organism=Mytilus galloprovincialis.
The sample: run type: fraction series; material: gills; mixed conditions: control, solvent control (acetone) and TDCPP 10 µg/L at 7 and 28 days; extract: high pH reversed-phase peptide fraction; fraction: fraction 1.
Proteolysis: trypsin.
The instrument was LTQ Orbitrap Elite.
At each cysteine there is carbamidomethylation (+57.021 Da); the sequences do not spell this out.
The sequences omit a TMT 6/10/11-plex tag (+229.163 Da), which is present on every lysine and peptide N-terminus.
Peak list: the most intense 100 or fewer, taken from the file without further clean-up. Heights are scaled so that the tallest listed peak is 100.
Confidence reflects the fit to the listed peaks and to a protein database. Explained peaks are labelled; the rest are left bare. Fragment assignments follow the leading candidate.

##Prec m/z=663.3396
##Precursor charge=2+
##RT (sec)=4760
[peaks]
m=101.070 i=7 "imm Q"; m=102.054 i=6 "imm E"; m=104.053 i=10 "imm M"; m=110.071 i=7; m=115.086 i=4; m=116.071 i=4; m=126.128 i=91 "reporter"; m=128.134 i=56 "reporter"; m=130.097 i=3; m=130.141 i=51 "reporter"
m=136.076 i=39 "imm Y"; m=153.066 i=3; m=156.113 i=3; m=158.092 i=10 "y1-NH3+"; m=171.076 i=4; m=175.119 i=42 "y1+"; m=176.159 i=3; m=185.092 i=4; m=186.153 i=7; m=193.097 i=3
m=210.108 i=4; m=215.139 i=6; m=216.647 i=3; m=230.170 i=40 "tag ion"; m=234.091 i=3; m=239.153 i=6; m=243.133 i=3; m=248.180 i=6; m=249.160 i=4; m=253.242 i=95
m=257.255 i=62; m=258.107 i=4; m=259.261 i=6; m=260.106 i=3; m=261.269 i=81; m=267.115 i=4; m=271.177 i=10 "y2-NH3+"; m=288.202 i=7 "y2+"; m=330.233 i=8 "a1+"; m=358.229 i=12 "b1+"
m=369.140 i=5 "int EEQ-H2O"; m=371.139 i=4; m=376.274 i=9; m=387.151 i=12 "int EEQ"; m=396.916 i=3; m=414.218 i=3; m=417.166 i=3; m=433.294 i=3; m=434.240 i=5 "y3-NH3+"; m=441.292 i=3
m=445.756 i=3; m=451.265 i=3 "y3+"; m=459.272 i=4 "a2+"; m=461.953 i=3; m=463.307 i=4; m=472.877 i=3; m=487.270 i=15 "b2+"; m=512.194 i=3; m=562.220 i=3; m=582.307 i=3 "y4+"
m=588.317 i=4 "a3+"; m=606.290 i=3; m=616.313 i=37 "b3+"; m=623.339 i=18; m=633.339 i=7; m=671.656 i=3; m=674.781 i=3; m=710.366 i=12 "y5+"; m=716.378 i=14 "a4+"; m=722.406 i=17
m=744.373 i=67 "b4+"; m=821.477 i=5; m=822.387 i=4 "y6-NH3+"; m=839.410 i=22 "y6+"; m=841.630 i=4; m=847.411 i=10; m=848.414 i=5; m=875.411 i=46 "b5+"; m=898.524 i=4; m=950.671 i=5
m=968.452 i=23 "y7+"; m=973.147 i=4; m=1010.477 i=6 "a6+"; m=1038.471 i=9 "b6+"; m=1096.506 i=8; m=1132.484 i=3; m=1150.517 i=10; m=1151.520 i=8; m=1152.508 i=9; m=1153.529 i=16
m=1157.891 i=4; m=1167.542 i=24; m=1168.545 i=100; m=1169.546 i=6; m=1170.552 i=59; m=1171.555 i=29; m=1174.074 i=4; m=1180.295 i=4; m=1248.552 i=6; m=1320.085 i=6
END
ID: QEEQMYLR
Reliability: confident, 99%
Other possibilities: none in contention
Molecular formula: C54[13C]4H93N14[15N]O18S
Precursor mass error: -0.1 ppm
Matched intensity: 47%
Bonds covered: 7 of 7
Order not shown by the fragments: none